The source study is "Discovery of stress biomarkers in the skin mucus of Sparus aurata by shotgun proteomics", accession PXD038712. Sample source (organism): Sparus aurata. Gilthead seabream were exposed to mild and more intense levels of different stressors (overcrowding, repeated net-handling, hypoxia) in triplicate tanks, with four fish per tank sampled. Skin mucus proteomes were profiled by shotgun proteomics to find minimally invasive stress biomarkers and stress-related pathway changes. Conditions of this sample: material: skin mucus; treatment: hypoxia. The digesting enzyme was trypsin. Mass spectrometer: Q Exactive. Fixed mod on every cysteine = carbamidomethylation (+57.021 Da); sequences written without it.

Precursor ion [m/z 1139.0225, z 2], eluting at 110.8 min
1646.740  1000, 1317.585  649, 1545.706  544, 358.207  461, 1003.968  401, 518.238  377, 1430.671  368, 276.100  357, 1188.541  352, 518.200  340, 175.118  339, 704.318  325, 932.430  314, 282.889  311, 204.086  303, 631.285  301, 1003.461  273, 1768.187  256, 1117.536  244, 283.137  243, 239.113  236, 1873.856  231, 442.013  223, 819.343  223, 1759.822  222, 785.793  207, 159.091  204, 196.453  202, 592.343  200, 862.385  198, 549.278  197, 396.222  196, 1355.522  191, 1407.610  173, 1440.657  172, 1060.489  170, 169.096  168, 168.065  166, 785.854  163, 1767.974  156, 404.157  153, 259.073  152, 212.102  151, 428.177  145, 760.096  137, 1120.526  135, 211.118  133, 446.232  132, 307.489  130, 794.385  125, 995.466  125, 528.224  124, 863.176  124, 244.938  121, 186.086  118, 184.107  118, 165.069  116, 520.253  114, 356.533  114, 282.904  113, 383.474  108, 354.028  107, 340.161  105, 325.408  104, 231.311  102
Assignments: y1 +R = 175.118 | y4 +EAA = 446.232 | y6 +EE = 704.318 | y7 +D = 819.343 | y8 +L = 932.430 | y9 +Q = 1060.489 | y10 +Q = 1188.541 | y11 +E = 1317.585 | y12 +L = 1430.671 | y13 +D = 1545.706 | y14 +T = 1646.740 | y15 +I = 1759.822 | y16 +N = 1873.856 | b2 +M[Oxidation]Q = 276.100 | b3 +Q = 404.157 | b4 +N = 518.200 | b5 +I = 631.285 | b2-CH4SO = 212.102 | b2-NH3 = 259.073 | b3-CH4SO = 340.161 | b12-H2O = 1440.657
Peptide matches: {"M[Oxidation]QQNITDLEQQLDEEEAAR": "99%"}
PTMs: oxidation on M1
Precursor error: +3.4 ppm
Intensity explained: 45%
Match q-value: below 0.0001
Source protein: Myosin-9 (MYH9, A0A671YDP7)
Order not shown by the fragments: M1-Q2, E16-A18